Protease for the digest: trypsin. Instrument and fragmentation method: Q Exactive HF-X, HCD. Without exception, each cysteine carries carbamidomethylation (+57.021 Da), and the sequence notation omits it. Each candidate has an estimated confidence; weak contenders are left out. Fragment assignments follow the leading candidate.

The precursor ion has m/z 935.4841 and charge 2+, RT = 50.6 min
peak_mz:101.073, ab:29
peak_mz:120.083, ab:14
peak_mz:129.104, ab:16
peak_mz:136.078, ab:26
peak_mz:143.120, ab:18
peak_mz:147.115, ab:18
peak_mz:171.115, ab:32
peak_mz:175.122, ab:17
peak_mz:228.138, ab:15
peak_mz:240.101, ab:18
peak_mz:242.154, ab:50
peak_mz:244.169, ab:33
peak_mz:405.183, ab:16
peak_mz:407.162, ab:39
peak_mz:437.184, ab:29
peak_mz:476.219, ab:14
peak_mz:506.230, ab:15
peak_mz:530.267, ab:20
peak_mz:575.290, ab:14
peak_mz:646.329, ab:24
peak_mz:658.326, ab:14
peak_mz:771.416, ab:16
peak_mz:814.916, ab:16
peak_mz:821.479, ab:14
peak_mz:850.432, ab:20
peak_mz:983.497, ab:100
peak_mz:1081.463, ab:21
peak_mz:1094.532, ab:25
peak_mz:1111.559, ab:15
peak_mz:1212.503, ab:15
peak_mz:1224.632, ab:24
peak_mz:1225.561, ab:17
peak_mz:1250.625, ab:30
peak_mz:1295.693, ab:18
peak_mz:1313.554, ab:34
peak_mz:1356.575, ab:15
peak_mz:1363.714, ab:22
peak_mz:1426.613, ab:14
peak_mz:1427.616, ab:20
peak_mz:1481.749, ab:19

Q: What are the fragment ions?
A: 147.115 -> y1, 771.416 -> y6, 983.497 -> y8, 1111.559 -> y9, 1295.693 -> y11, 1481.749 -> y13, 814.916 -> y14²⁺, 850.432 -> y15²⁺, 171.115 -> b2, 242.154 -> b3, 575.290 -> b6, 646.329 -> b7, 129.104 -> y1-H2O, 1094.532 -> y9-NH3, 143.120 -> a2, 405.183 -> internal AFGE, 506.230 -> internal DFKD, 101.073 -> imm Q, 120.083 -> imm F, 136.078 -> imm Y

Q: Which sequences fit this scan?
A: AVAFGEALQPDFKDYAK, probability 99%

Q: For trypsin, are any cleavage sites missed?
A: The missed-cleavage count is 1, with no cut after K13.

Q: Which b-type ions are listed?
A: b2, b3, b6 and b7.